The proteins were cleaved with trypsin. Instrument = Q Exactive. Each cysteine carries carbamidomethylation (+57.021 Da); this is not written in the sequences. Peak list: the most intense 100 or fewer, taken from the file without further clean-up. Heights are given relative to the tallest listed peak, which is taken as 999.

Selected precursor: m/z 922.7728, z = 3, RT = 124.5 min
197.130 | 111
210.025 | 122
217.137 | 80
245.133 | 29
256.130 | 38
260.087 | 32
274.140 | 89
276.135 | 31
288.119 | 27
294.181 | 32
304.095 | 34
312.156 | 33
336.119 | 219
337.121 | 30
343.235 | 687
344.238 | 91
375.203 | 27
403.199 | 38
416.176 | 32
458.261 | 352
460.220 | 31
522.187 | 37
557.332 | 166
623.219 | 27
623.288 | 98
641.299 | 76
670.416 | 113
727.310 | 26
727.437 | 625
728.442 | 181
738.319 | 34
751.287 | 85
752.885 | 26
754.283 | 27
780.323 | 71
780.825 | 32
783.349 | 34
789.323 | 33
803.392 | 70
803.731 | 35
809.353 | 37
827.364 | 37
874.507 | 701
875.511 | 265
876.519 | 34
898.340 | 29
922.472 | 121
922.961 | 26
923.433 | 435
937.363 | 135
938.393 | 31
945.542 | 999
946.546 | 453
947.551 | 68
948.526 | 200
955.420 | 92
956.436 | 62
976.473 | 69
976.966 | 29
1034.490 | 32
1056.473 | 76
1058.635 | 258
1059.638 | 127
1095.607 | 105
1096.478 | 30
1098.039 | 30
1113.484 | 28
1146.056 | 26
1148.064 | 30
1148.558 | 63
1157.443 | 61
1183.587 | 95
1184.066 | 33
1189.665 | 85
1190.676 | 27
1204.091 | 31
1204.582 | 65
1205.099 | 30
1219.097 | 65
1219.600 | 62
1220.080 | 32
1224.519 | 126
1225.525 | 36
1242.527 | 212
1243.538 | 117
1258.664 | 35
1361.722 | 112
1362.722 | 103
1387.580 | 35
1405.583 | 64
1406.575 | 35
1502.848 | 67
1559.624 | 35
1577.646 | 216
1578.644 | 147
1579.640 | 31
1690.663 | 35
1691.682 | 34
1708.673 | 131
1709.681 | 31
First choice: TATFGYN(deam)AQTGEYGDMIAFGIVDPVK (confidence 0.95)
PTMs: deamidation on N7; Explained intensity: 75%; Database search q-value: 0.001; Precursor neutral mass: 2765.297 Da; Residues whose order the peaks leave open: T1-T3, F4-Y6, N7-A8, G14-D15, P24-K26
Interpreted peaks:
y9 945.54
y8 874.51
y3 343.24
y7 727.44
y9 13C 946.55
y4 458.26
y8 13C 875.51
y10 1058.64
internal-GYN(deam) 336.12
b15 1577.65
b12 1242.53
y7 13C 728.44
y5 557.33
b15 13C 1578.64
b16 1708.67
y10 13C 1059.64
b12-H2O 1224.52
b12 13C 1243.54
y6 670.42
y13 1361.72
internal-PV 197.13
y13 13C 1362.72
b6-H2O 623.29
b9 955.42
y3 13C 344.24
b3 274.14
y11 1189.67
internal-MI-CO 217.14
b6 641.30
b10 1056.47
y9 13C2 947.55
b13 1405.58
b4-H2O 403.20
b3-H2O 256.13
b8-H2O 809.35
b8 827.36
b12-H2O 13C 1225.53
b13-H2O 1387.58
b16-H2O 1690.66
b15-H2O 1559.62
b13 13C 1406.58
b7-H2O 738.32
y8 13C2 876.52
internal-GDM 304.10
internal-VDP 312.16
internal-N(deam)AQT 416.18
b15 13C2 1579.64
b5-H2O 460.22
b16 13C 1709.68
b9-NH3 938.39
internal-AFG 276.14
b11-NH3 1096.48
internal-GYN(deam) 13C 337.12
internal-MI 245.13
b11 1113.48
internal-TGE 288.12
y11 13C 1190.68